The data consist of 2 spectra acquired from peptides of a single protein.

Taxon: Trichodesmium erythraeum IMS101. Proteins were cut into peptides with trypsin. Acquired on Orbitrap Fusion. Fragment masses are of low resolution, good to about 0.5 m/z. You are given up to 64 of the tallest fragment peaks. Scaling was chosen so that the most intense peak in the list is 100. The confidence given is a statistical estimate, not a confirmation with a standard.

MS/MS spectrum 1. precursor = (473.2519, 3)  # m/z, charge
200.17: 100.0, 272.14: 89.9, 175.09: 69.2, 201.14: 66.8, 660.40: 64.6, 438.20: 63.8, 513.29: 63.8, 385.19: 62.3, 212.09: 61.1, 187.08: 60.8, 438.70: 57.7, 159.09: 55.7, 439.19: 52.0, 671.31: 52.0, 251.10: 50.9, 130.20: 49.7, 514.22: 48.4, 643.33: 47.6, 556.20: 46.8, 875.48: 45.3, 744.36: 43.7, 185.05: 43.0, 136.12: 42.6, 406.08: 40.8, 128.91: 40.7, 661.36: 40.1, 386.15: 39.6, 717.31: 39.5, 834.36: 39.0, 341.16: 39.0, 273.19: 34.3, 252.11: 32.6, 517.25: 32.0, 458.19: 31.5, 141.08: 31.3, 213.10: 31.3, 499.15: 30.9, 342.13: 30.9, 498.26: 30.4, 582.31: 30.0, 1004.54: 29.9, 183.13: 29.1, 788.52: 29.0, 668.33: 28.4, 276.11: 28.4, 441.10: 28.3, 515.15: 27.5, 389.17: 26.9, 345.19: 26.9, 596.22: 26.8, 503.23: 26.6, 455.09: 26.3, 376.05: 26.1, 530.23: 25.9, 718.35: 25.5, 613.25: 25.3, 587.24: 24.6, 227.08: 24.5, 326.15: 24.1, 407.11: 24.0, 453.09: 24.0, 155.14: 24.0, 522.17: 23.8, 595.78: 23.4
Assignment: NLGEESQFKLPR
Reliability: 0.99
Competing matches: none in contention
Assigned peaks:
200.17: 100.0 [a2], 272.14: 89.9 [y2], 175.09: 69.2 [y1], 201.14: 66.8 [?], 660.40: 64.6 [y5], 438.20: 63.8 [y7++], 513.29: 63.8 [y4], 385.19: 62.3 [y3], 212.09: 61.1 [?], 187.08: 60.8 [?], 438.70: 57.7 [?], 159.09: 55.7 [?], 439.19: 52.0 [?], 671.31: 52.0 [?], 251.10: 50.9 [?], 130.20: 49.7 [?], 514.22: 48.4 [?], 643.33: 47.6 [?], 556.20: 46.8 [?], 875.48: 45.3 [y7], 744.36: 43.7 [?], 185.05: 43.0 [?], 136.12: 42.6 [?], 406.08: 40.8 [?], 128.91: 40.7 [?], 661.36: 40.1 [?], 386.15: 39.6 [?], 717.31: 39.5 [?], 834.36: 39.0 [?], 341.16: 39.0 [?], 273.19: 34.3 [?], 252.11: 32.6 [?], 517.25: 32.0 [b9++], 458.19: 31.5 [?], 141.08: 31.3 [?], 213.10: 31.3 [?], 499.15: 30.9 [?], 342.13: 30.9 [?], 498.26: 30.4 [?], 582.31: 30.0 [?], 1004.54: 29.9 [y8], 183.13: 29.1 [?], 788.52: 29.0 [y6], 668.33: 28.4 [?], 276.11: 28.4 [?], 441.10: 28.3 [?], 515.15: 27.5 [?], 389.17: 26.9 [?], 345.19: 26.9 [?], 596.22: 26.8 [y10++], 503.23: 26.6 [y8++], 455.09: 26.3 [?], 376.05: 26.1 [?], 530.23: 25.9 [?], 718.35: 25.5 [?], 613.25: 25.3 [b11-H2O++ or b6-NH3], 587.24: 24.6 [y10-NH3++ or y10-H2O++], 227.08: 24.5 [?], 326.15: 24.1 [?], 407.11: 24.0 [?], 453.09: 24.0 [b8++], 155.14: 24.0 [?], 522.17: 23.8 [?], 595.78: 23.4 [?]

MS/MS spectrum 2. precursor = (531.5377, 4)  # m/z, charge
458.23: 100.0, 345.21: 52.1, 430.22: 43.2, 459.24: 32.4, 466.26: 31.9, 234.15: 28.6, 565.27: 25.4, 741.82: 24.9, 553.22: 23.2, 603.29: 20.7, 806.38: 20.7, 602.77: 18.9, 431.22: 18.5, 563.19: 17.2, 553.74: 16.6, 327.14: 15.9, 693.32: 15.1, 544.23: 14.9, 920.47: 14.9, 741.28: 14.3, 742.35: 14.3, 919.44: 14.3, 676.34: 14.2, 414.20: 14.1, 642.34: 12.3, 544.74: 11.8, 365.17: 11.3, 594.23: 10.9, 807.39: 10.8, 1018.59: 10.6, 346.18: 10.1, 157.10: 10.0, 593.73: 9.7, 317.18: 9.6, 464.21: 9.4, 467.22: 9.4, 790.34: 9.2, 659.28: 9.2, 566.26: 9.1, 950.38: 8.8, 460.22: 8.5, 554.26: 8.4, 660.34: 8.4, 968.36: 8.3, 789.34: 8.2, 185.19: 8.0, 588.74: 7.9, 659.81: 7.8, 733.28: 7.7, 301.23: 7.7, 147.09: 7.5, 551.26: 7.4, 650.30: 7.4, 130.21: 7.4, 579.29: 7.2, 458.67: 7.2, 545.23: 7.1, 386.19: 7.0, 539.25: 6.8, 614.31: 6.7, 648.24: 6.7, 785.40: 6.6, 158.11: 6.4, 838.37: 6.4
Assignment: RSTLPSPNDHVILQVTMSK
Reliability: 0.99
Competing matches: none in contention
Assigned peaks:
458.23: 100.0 [b4], 345.21: 52.1 [b3], 430.22: 43.2 [a4], 459.24: 32.4 [?], 466.26: 31.9 [y4], 234.15: 28.6 [y2], 565.27: 25.4 [y5], 741.82: 24.9 [?], 553.22: 23.2 [b10++], 603.29: 20.7 [b11++], 806.38: 20.7 [y7], 602.77: 18.9 [?], 431.22: 18.5 [?], 563.19: 17.2 [?], 553.74: 16.6 [?], 327.14: 15.9 [b3-H2O], 693.32: 15.1 [y6], 544.23: 14.9 [b10-H2O++], 920.47: 14.9 [?], 741.28: 14.3 [y13++], 742.35: 14.3 [?], 919.44: 14.3 [y8], 676.34: 14.2 [y6-NH3], 414.20: 14.1 [?], 642.34: 12.3 [b6], 544.74: 11.8 [?], 365.17: 11.3 [y3], 594.23: 10.9 [?], 807.39: 10.8 [y7 13C], 1018.59: 10.6 [y9], 346.18: 10.1 [?], 157.10: 10.0 [?], 593.73: 9.7 [b11-H2O++ or y16+++], 317.18: 9.6 [a3], 464.21: 9.4 [?], 467.22: 9.4 [y4 13C], 790.34: 9.2 [?], 659.28: 9.2 [b12++], 566.26: 9.1 [y5 13C], 950.38: 8.8 [?], 460.22: 8.5 [?], 554.26: 8.4 [?], 660.34: 8.4 [?], 968.36: 8.3 [b9], 789.34: 8.2 [y7-NH3], 185.19: 8.0 [?], 588.74: 7.9 [?], 659.81: 7.8 [?], 733.28: 7.7 [?], 301.23: 7.7 [?], 147.09: 7.5 [y1], 551.26: 7.4 [?], 650.30: 7.4 [?], 130.21: 7.4 [?], 579.29: 7.2 [?], 458.67: 7.2 [?], 545.23: 7.1 [?], 386.19: 7.0 [y10+++], 539.25: 6.8 [?], 614.31: 6.7 [a6], 648.24: 6.7 [?], 785.40: 6.6 [y14++], 158.11: 6.4 [?], 838.37: 6.4 [?]

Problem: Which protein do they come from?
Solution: Extracellular solute-binding protein, family 3 (Tery_1998, Q113S7).

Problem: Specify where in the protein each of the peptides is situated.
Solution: RSTLPSPNDHVILQVTMSK (208-226), NLGEESQFKLPR (314-325).

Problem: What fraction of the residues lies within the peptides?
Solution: Covered: 31 of 343 residues = 9%.